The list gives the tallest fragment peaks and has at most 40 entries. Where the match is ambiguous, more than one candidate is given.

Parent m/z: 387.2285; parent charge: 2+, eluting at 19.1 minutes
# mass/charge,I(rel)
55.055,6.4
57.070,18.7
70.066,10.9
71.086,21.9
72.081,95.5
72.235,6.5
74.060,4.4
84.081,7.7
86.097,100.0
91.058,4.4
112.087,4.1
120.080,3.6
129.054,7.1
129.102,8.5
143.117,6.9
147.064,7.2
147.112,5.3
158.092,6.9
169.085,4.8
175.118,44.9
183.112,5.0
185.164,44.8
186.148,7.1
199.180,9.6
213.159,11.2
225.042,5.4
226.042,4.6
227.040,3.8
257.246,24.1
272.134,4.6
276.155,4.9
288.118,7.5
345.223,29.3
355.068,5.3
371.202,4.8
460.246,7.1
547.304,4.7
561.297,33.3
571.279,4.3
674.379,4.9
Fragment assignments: 175.118 y1+ | 345.223 y3+ | 460.246 y4+ | 561.297 y5+ | 674.379 y6+ | 213.159 b2+ | 158.092 y1-NH3+ | 185.164 a2+ | 288.118 internal TDA | 72.081 Imm-V | 74.060 Imm-T | 86.097 Imm-L/I | 112.087 Imm-R-NH3
Plausible peptides:
1. VLTDAVR (low, 60%)
2. VITDAVR (very low, 35%)
Mass alone cannot separate the I and L versions.
Measured neutral mass: 772.442 Da

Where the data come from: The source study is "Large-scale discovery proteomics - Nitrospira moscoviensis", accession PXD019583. Organism of origin: Nitrospira moscoviensis. Experimental condition: run type: fraction series; strain: M-1; genome: NZ_CP011801.1; material: cells; medium: NOB mineral salts medium with nitrite; setting: membrane bioreactor, steady state; extract: soluble protein fraction, high pH reversed-phase fractionated; fraction: high pH fraction 2. Proteins were cut into peptides with trypsin. Mass spectrometer: Q Exactive.